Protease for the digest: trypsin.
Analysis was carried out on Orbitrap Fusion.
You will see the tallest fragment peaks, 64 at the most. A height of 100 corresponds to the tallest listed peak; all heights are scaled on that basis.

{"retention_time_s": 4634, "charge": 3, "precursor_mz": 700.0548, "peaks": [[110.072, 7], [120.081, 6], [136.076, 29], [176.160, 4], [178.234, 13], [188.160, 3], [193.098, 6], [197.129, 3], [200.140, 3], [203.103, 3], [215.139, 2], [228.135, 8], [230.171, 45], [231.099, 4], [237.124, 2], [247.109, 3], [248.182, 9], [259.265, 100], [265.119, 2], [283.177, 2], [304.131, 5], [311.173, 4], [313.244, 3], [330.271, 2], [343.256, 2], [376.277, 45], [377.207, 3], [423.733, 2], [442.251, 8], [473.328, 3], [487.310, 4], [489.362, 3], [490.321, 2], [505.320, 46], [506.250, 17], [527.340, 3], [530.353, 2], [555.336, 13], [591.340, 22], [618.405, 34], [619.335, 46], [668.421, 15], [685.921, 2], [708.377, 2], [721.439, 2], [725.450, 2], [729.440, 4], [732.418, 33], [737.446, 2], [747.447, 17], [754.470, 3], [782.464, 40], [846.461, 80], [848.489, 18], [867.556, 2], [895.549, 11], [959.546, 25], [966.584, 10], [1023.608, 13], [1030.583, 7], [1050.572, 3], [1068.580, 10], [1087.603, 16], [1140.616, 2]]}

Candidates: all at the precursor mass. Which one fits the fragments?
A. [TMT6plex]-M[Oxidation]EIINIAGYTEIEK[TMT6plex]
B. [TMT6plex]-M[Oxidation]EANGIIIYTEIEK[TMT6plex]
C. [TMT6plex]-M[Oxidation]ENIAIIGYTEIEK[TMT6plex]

Pick A, [TMT6plex]-M[Oxidation]EIINIAGYTEIEK[TMT6plex]. Matched b and y ions by option: 14 for A, 8 for B and 11 for C.

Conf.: 99%
Peak annotations:
ion	m/z
y1 +K[TMT6plex]	376.277
y2 +E	505.320
y3 +I	618.405
y4 +E	747.447
y5 +T	848.489
y7 +GY	1068.580
b1 +[TMT6plex]-M[Oxidation]	377.207
b2 +E	506.250
b3 +I	619.335
b4 +I	732.418
b5 +N	846.461
b6 +I	959.546
b7 +A	1030.583
b8 +G	1087.603
y2-H2O	487.310
y4-H2O	729.440
y7-H2O	1050.572
b2-CH4SO	442.251
b3-CH4SO	555.336
b4-CH4SO	668.421
b5-CH4SO	782.464
b6-CH4SO	895.549
b7-CH4SO	966.584
b8-CH4SO	1023.608
a3	591.340
internal-IN-CO	200.140
internal-TE-CO	203.103
internal-IN	228.135
internal-TE	231.099
internal-YT-CO	237.124
internal-YT-H2O	247.109
internal-YT	265.119
immonium Y	136.076
cleaved tag	230.171